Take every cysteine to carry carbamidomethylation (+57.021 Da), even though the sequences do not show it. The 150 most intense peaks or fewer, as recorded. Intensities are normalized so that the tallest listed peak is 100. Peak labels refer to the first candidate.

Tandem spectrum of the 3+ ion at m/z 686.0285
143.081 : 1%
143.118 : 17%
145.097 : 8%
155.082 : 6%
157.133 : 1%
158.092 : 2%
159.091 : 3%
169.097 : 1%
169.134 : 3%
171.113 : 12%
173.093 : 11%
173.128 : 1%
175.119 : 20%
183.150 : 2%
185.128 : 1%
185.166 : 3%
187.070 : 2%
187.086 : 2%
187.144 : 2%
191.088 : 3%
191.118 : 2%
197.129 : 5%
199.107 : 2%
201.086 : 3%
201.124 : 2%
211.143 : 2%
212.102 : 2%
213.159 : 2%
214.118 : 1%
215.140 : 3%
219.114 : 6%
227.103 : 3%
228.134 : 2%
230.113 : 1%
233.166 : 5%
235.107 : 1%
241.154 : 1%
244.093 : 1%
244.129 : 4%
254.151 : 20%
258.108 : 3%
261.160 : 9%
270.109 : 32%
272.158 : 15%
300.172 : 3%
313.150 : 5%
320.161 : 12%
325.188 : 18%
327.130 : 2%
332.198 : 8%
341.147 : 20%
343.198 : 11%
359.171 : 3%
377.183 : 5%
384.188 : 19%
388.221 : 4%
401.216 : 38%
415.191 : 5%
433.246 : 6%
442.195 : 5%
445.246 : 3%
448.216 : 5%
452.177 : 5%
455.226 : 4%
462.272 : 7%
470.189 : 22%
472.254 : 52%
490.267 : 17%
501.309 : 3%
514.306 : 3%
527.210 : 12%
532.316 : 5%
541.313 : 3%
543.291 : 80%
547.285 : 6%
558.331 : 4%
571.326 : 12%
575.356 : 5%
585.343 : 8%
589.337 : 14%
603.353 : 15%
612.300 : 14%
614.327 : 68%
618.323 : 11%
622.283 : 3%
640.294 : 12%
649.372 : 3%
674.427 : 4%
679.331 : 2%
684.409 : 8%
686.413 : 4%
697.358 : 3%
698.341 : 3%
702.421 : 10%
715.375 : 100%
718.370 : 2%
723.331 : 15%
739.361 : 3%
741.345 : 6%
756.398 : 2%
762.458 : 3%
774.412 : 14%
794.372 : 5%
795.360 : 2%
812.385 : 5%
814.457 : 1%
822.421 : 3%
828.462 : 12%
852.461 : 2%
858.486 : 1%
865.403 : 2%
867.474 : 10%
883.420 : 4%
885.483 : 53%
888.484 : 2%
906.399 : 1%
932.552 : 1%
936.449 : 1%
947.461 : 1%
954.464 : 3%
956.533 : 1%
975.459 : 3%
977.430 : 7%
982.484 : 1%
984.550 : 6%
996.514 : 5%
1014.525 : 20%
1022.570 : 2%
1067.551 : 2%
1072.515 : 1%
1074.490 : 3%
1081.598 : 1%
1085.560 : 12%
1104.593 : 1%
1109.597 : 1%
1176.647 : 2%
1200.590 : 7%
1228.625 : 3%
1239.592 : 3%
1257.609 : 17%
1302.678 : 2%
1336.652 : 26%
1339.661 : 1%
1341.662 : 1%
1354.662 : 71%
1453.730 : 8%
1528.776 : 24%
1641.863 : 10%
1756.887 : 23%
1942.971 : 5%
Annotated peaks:
m/z 175.119: y1
m/z 401.216: y3
m/z 472.254: y4
m/z 543.291: y5
m/z 614.327: y6
m/z 715.375: y7
m/z 828.462: y8
m/z 885.483: y9
m/z 1014.525: y10
m/z 1085.560: y11
m/z 1200.590: y12
m/z 1257.609: y13
m/z 1354.662: y14
m/z 1453.730: y15
m/z 171.113: b2
m/z 272.158: b3
m/z 343.198: b4
m/z 490.267: b5
m/z 603.353: b6
m/z 702.421: b7
m/z 1228.625: b13
m/z 158.092: y1-NH3
m/z 384.188: y3-NH3
m/z 455.226: y4-NH3
m/z 697.358: y7-H2O
m/z 867.474: y9-H2O
m/z 996.514: y10-H2O
m/z 1067.551: y11-H2O
m/z 1239.592: y13-H2O
m/z 1336.652: y14-H2O
m/z 718.370: y15-H2O 2+
m/z 254.151: b3-H2O
m/z 325.188: b4-H2O
m/z 585.343: b6-H2O
m/z 684.409: b7-H2O
m/z 143.118: a2
m/z 462.272: a5
m/z 575.356: a6
m/z 674.427: a7
m/z 143.081: internal-AA
m/z 145.097: internal-TA-CO
m/z 155.082: internal-PG
m/z 169.097: internal-AP
m/z 169.134: internal-VP-CO
m/z 173.093: internal-TA
m/z 185.166: internal-LV-CO
m/z 187.070: internal-DA
m/z 187.144: internal-IT-CO
m/z 191.118: internal-AF-CO
m/z 197.129: internal-VP
m/z 199.107: internal-PE-CO
m/z 201.086: internal-AE
m/z 213.159: internal-LV
m/z 214.118: internal-AAA
m/z 215.140: internal-IT
m/z 219.114: internal-AF
m/z 227.103: internal-PE
m/z 233.166: internal-FL-CO
m/z 244.093: internal-GDA
m/z 244.129: internal-TAA
m/z 258.108: internal-AEG
m/z 261.160: internal-FL
m/z 270.109: internal-PGD
m/z 320.161: internal-TAF
m/z 332.198: internal-AFL
m/z 341.147: internal-PGDA
m/z 433.246: internal-ITAF
m/z 470.189: internal-PGDAE
m/z 527.210: internal-PGDAEG
Putative peptide: GITAFLVPGDAEGLTAAAPER - near certain
PTMs: none
Chemical formula: C91H146N24O30
Calculated mass: 2055.0637 Da
Mass error: +0.0 ppm
Explained intensity: 74%
Backbone bonds with an ion: 18 of 20
Protein match: Acyl-CoA dehydrogenase (acdA1, A0ABY3YTN0)
Location: 187-207
Organism: Streptomyces rimosus

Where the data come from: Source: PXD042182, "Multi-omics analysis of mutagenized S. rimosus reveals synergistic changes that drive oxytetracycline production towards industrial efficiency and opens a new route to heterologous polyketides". The specimen is from Streptomyces rimosus subsp. rimosus. Sample details: material: cells. Enzyme used for proteolysis: trypsin. Instrument = Q Exactive HF. Charge deconvolution was applied to those fragments whose charge was readable.